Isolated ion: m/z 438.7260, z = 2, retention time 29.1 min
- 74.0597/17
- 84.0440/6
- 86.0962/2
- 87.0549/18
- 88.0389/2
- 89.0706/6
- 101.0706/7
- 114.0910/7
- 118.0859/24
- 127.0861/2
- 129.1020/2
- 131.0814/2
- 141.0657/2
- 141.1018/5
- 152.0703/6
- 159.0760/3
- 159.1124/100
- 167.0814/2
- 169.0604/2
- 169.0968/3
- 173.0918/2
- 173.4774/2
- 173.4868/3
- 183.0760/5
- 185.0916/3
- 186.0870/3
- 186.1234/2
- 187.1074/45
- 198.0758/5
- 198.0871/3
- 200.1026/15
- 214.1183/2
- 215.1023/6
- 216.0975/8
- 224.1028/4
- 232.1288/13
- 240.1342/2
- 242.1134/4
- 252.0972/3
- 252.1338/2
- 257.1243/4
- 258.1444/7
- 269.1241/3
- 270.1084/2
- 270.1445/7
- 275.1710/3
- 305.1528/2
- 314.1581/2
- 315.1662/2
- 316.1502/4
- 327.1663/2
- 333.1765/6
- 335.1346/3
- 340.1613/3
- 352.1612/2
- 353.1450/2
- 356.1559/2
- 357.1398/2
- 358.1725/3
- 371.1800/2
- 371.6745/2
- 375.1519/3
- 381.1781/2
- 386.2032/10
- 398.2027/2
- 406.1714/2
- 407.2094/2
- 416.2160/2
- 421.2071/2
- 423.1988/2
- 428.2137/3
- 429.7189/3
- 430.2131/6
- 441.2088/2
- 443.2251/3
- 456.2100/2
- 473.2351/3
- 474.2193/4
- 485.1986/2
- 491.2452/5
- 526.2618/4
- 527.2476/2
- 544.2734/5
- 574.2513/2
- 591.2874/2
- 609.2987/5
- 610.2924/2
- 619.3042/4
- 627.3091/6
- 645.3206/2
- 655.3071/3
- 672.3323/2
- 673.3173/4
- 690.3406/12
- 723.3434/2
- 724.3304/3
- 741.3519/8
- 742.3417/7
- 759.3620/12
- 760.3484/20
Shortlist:
1) SVAQGTTNV	99%
Molecular formula: C35H61N11O15
Protein match: Proliferation marker protein Ki-67 (MKI67, P46013)
Protein positions: 174-182
Observed mass: 875.437 Da
Order not fixed by the main ion series: S1-V2
Marked peaks: 74.0597 (imm(T)); 84.0440 (imm(Q-NH3)); 87.0549 (imm(N)); 101.0706 (imm(Q)); 118.0859 (y_1); 131.0814 (GT-CO internal); 141.0657 (GT-H2O internal); 159.0760 (GT internal); 159.1124 (a_2); 169.0968 (b_2-H2O); 186.0870 (QG internal); 187.1074 (b_2); 198.0871 (TN-H2O internal); 200.1026 (AQ internal); 214.1183 (y_2-H2O); 215.1023 (y_2-NH3); 216.0975 (TN internal); 232.1288 (y_2); 240.1342 (b_3-H2O); 257.1243 (AQG internal); 258.1444 (b_3); 315.1662 (y_3-H2O); 316.1502 (y_3-NH3); 333.1765 (y_3); 358.1725 (AQGT internal); 386.2032 (b_4); 416.2160 (y_4-H2O); 429.7189 (p-H2O++); 430.2131 (p-NH3++); 443.2251 (b_5); 473.2351 (y_5-H2O); 474.2193 (y_5-NH3); 491.2452 (y_5); 526.2618 (b_6-H2O); 527.2476 (b_6-NH3); 544.2734 (b_6); 619.3042 (y_6); 627.3091 (b_7-H2O); 645.3206 (b_7); 672.3323 (y_7-H2O); 673.3173 (y_7-NH3); 690.3406 (y_7); 741.3519 (b_8-H2O); 742.3417 (b_8-NH3); 759.3620 (b_8)

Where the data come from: The sample analysed here came from Homo sapiens. Recorded for this sample: run type: fraction series; strain: SK-N-MC expressing HLA-A*02:01; material: cells; health: Ewing sarcoma; treatment: interferon gamma; dose: 100 IU/mL; time: 24 h; extract: HLA class I peptides (bb7.2 immunoprecipitation); fraction: 8. Digestion protocol: none (no protease). The spectra come from Orbitrap Fusion, and fragmentation was by HCD.